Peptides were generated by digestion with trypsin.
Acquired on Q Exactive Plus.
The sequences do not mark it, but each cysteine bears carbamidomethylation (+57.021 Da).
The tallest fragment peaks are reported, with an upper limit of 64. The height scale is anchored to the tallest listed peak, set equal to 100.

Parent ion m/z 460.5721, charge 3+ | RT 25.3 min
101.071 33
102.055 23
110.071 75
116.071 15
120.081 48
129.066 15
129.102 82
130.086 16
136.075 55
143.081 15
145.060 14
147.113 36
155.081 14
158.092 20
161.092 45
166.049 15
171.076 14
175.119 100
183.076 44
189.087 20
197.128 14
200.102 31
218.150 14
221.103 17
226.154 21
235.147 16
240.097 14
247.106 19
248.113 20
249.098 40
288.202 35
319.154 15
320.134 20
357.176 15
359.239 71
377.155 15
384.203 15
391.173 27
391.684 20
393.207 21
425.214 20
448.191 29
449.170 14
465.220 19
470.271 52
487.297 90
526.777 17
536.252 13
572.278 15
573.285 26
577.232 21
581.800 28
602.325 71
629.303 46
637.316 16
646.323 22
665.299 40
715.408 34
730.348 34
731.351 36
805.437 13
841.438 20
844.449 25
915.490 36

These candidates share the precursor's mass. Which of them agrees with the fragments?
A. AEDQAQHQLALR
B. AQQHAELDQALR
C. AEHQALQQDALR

Selected: B, AQQHAELDQALR.

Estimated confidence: high, 99%
Ions assigned:
101.071	Q immonium
102.055	E immonium
110.071	H immonium
158.092	y1-NH3
175.119	y1
183.076	b2-NH3
200.102	b2
288.202	y2
357.176	LDQ internal
359.239	y3
448.191	b4-NH3
465.220	b4
470.271	y4-NH3
487.297	y4
526.777	y9++
536.252	b5
581.800	y10-H2O++
602.325	y5
646.323	y11-NH3++
665.299	b6
715.408	y6
844.449	y7
915.490	y8